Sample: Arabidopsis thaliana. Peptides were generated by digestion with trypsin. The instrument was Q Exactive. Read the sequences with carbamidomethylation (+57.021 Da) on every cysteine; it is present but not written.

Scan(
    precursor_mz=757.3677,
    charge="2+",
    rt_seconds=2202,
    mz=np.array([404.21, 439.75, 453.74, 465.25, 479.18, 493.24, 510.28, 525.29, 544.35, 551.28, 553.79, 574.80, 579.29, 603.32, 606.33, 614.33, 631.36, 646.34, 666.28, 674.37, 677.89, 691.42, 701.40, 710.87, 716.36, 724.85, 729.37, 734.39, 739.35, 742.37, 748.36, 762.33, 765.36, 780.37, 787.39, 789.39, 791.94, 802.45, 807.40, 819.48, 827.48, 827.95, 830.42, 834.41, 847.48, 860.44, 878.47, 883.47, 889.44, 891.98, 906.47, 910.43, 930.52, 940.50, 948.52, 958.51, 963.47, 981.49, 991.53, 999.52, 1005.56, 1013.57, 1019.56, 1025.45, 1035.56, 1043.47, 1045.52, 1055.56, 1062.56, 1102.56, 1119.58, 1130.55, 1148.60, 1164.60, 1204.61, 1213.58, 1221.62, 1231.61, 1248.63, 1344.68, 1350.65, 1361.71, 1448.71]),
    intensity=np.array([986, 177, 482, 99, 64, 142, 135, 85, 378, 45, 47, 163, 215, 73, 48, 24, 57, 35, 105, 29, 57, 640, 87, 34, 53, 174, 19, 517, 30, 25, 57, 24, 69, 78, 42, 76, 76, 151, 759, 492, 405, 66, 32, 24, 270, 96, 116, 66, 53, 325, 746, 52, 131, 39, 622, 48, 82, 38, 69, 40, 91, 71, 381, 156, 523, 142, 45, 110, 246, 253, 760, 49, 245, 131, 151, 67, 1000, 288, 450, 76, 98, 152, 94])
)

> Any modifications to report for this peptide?
None to report.

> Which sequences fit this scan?
YEGESTLAGLMQSK [very high, 99%]

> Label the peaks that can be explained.
479.18  b4
493.24  y4
606.33  y5
734.39  y7
748.36  parent-H2O++
762.33  b7-H2O
847.48  y8
930.52  y9-H2O
948.52  y9
1035.56  y10
1164.60  y11
1204.61  y12-NH3
1221.62  y12
1350.65  y13

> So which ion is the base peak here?
m/z 1221.62, ion y12, the last 12 residues (GESTLAGLMQSK), charge 1+.

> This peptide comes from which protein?
Serine/threonine-protein kinase STN7, chloroplastic (STN7, Q9S713), residues 215 to 228 (shared; other genes: 1).

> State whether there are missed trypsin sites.
None were missed.

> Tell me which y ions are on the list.
y4, y5, y7, y8, y9, y10, y11, y12 and y13.